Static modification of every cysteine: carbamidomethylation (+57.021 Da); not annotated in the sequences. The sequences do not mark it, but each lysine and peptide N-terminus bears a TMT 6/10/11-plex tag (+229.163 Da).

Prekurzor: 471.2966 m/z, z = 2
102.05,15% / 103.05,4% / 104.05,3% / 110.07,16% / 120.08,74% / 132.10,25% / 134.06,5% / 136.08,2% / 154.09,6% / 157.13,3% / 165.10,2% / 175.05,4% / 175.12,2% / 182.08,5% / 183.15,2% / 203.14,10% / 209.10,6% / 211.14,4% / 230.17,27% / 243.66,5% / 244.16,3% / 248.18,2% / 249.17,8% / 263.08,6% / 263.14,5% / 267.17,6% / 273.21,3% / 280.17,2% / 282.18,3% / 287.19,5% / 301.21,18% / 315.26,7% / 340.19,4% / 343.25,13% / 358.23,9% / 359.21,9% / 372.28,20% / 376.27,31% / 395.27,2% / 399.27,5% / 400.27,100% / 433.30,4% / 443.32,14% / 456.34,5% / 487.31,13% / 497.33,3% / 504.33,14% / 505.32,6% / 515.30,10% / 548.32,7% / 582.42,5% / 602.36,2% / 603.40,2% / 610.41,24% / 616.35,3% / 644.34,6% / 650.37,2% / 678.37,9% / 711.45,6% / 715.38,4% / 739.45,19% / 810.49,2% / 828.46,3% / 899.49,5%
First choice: AVPLEAL
Confidence: near certain
Formula: C41[13C]4H77N8[15N]O12; Share of listed intensity explained: 43%; Backbone bonds with an ion: 6 of 6; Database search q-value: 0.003; Specificity: one end was not made by the enzyme
Peaks accounted for:
102.05,15% [Imm-E] / 103.05,4% [none] / 104.05,3% [none] / 110.07,16% [none] / 120.08,74% [none] / 132.10,25% [y1] / 134.06,5% [none] / 136.08,2% [none] / 154.09,6% [none] / 157.13,3% [none] / 165.10,2% [none] / 175.05,4% [none] / 175.12,2% [none] / 182.08,5% [none] / 183.15,2% [none] / 203.14,10% [y2] / 209.10,6% [none] / 211.14,4% [none] / 230.17,27% [whole tag] / 243.66,5% [none] / 244.16,3% [none] / 248.18,2% [none] / 249.17,8% [none] / 263.08,6% [none] / 263.14,5% [none] / 267.17,6% [none] / 273.21,3% [a1] / 280.17,2% [none] / 282.18,3% [none] / 287.19,5% [none] / 301.21,18% [b1] / 315.26,7% [none] / 340.19,4% [internal PLE] / 343.25,13% [none] / 358.23,9% [none] / 359.21,9% [none] / 372.28,20% [a2] / 376.27,31% [none] / 395.27,2% [none] / 399.27,5% [none] / 400.27,100% [b2] / 433.30,4% [none] / 443.32,14% [none] / 456.34,5% [none] / 487.31,13% [none] / 497.33,3% [b3] / 504.33,14% [none] / 505.32,6% [none] / 515.30,10% [none] / 548.32,7% [none] / 582.42,5% [a4] / 602.36,2% [none] / 603.40,2% [none] / 610.41,24% [b4] / 616.35,3% [none] / 644.34,6% [none] / 650.37,2% [none] / 678.37,9% [none] / 711.45,6% [a5] / 715.38,4% [none] / 739.45,19% [b5] / 810.49,2% [b6] / 828.46,3% [none] / 899.49,5% [none]

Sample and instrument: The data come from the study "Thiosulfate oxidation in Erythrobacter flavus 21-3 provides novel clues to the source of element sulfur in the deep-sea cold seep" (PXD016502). The sample was prepared from Qipengyuania flava. Recorded for this sample: strain: 21-3; genome: CP032228; material: cells; genotype: wild type; medium: 2216E marine broth in artificial seawater. Cleaved with trypsin. The spectra come from Q Exactive Plus, and fragmentation was by HCD.